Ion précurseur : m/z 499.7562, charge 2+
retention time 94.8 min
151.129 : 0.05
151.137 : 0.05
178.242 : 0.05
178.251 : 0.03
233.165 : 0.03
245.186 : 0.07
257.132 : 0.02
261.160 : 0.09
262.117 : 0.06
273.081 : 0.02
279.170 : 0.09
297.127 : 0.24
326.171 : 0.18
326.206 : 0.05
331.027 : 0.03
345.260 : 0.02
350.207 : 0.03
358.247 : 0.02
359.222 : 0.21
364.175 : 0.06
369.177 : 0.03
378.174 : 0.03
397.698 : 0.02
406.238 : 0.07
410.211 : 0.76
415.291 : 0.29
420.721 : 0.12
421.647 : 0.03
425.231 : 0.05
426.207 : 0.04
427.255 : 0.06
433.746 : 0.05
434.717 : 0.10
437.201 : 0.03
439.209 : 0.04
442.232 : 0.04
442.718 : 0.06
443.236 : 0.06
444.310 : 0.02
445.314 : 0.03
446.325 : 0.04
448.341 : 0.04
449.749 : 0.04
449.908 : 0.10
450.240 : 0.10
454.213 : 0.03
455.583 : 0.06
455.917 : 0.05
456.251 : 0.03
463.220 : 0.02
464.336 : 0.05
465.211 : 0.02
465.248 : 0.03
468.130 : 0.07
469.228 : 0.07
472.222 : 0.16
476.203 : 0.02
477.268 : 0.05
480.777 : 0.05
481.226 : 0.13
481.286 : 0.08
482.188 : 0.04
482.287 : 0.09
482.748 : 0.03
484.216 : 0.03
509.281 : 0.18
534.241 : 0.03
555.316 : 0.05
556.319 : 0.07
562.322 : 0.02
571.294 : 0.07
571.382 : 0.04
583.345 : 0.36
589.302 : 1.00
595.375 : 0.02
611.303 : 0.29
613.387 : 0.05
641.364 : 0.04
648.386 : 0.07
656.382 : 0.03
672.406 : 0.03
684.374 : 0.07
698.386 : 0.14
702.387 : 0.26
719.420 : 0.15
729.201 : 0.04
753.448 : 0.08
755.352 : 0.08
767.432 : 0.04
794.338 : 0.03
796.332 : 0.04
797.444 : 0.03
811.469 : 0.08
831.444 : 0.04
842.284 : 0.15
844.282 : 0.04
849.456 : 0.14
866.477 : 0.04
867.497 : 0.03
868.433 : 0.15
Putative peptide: SMASLVIFM
Confidence in the match: secure
Alternatives: none close
Mods: none | Elemental formula: C45H75N9O12S2 | Mass error: +0.2 ppm | Explained intensity: 33% | Bond coverage: 4 of 8 | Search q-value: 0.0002 | From protein: E3 ubiquitin-protein ligase AMFR (AMFR, Q9UKV5) | Residues: 288-296 | Protein's organism: Homo sapiens | Order taken from the database: S1-L5
Explained peaks:
| m/z | ion |
|---|---|
| 297.127 | y2 |
| 410.211 | y3 |
| 509.281 | y4 |
| 589.302 | b6 |
| 702.387 | b7 |
| 849.456 | b8 |
| 472.222 | b5-H2O |
| 571.294 | b6-H2O |
| 684.374 | b7-H2O |
| 831.444 | b8-H2O |

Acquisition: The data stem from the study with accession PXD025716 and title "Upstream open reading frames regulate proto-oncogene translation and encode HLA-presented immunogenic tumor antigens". The sample material stems from Homo sapiens. Prep note: protease digestion skipped. For these spectra the fragmentation method was CID.